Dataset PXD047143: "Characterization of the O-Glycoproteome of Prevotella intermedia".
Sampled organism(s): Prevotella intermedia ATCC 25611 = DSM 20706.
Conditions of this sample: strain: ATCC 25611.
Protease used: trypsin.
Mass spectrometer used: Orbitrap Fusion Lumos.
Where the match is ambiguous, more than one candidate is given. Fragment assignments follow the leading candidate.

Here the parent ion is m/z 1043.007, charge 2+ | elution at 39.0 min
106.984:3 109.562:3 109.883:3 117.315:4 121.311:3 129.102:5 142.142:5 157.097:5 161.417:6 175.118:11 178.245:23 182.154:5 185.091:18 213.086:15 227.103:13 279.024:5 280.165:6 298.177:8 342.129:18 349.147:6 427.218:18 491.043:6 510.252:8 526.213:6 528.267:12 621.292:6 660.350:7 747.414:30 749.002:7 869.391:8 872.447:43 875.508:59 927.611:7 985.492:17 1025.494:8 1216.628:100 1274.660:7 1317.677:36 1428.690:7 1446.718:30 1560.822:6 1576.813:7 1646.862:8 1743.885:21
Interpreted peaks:
175.118	y1 +R
747.414	y6
875.508	y7 +K
1216.628	y10 +PED
1317.677	y11 +T
1446.718	y12 +E
1743.885	y15 +PSI
872.447	y15++
985.492	y17++ +PE
213.086	b2 +DP
342.129	b3 +E
526.213	b5 +PS
869.391	b8 +IET
621.292	b6-H2O
185.091	a2
227.103	int PE
280.165	int PSI-H2O
298.177	int PSI
427.218	int EPSI
528.267	int PSIET
Shortlist:
* DPEPSIETPEDKPNFTLR | near certain
Mods: none
Calculated monoisotopic mass: 2084.0062 Da
Intensity explained: 76%
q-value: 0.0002
Neutral mass: 2083.999 Da
Residues the ladder does not order: P4-S5, P9-D11, P13-L17